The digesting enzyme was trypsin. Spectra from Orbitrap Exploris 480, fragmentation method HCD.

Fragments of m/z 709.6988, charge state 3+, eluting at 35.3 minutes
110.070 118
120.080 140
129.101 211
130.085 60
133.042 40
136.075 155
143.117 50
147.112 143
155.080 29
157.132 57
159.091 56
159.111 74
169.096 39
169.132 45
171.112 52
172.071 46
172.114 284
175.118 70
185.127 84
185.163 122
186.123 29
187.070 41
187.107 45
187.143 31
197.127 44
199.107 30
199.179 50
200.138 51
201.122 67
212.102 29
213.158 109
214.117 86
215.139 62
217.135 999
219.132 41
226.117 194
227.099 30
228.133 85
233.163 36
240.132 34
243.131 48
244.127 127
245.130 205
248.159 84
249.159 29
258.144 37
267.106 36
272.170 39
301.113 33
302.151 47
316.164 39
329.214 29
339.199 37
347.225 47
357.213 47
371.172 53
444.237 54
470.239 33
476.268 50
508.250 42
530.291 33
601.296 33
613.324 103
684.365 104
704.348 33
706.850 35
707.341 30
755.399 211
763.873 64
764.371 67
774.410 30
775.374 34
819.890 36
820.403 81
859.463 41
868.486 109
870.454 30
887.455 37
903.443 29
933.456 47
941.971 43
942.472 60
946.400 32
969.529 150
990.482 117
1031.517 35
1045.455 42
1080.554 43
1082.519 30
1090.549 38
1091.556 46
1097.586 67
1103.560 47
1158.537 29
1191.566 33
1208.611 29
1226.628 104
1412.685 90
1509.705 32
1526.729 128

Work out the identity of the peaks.
110.070: immonium H; 129.101: y1-H2O; 130.085: y1-NH3; 143.117: internal-IG-CO; 147.112: y1; 157.132: internal-IA-CO; 159.111: internal-SV-CO; 169.096: internal-SV-H2O; 171.112: internal-IG; 172.071: internal-NG; 185.127: internal-IA; 185.163: internal-VI-CO; 187.070: internal-GE; 187.107: internal-SV; 187.143: internal-TI-CO; 197.127: internal-TI-H2O; 200.138: internal-IN-CO; 201.122: internal-VT; 213.158: internal-VI; 215.139: internal-TI; 217.135: a2; 226.117: internal-GSV-H2O; 228.133: internal-IN; 240.132: internal-IGS-H2O; 244.127: internal-GSV; 245.130: b2; 248.159: y2; 258.144: internal-IGS; 267.106: internal-HE; 301.113: internal-NGE; 302.151: b3; 329.214: y3-H2O; 347.225: y3; 357.213: internal-IGSV; 371.172: b4-H2O; 470.239: b5-H2O; 476.268: y4; 613.324: y5; 684.365: y6; 706.850: y13^2; 755.399: y7; 763.873: y14^2; 764.371: y14^2+i; 868.486: y8; 933.456: y18-NH3^2; 941.971: y18^2; 942.472: y18^2+i; 969.529: y9; 1080.554: y10-NH3; 1097.586: y10; 1158.537: b11; 1208.611: y11-H2O; 1226.628: y11; 1412.685: y13; 1509.705: y14-NH3; 1526.729: y14

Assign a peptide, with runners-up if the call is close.
MIGSVINGEEQTIAAHEVTK
Reliability: high, 99%